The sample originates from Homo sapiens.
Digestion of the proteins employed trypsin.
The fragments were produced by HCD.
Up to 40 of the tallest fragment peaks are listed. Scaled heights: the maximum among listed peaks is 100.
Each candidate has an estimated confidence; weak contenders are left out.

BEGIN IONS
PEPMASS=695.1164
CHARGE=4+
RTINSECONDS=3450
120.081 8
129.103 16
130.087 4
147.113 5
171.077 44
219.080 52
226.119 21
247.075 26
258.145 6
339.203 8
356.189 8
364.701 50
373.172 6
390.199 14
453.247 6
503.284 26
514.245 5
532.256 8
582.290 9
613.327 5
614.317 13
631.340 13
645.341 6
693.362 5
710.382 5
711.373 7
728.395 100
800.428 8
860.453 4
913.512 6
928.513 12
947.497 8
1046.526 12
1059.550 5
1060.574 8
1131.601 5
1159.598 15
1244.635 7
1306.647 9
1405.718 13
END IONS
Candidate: DMLGSLRDSALFVKNAMSLPQLNEK 0.99
Mods: none | Elemental formula: C120H201N33O38S2 | Monoisotopic mass: 2776.4252 Da | Precursor mass error: +4.1 ppm | Intensity explained: 77% | Bonds covered: 11 of 24 | From protein: Cdc42 effector protein 4 (CDC42EP4, Q9H3Q1) | Observed mass: 2776.436 Da | Order taken from the database: D1-M2, L3-F12, N15-A16, S18-L19, N23-E24
Peaks accounted for: 728.395 (y(6)), 219.080 (a(2)), 364.701 (y(6)++), 247.075 (b(2)), 503.284 (y(4)), 226.119 (int(PQ)), 129.103 (y(1)-H2O), 390.199 (y(3)), 614.317 (y(5)-NH3), 631.340 (y(5)), 1405.718 (b(13)), 928.513 (y(8)), 1306.647 (b(12)), 582.290 (int(PQLNE)), 120.081 (imm(F)), 339.203 (int(LPQ)), 356.189 (y(6)-NH3++), 711.373 (y(6)-NH3), 1244.635 (y(11)), 373.172 (y(3)-NH3), 258.145 (y(2)-H2O), 453.247 (int(PQLN)), 613.327 (y(5)-H2O), 147.113 (y(1)), 1059.550 (y(9)), 710.382 (y(6)-H2O), 130.087 (y(1)-NH3)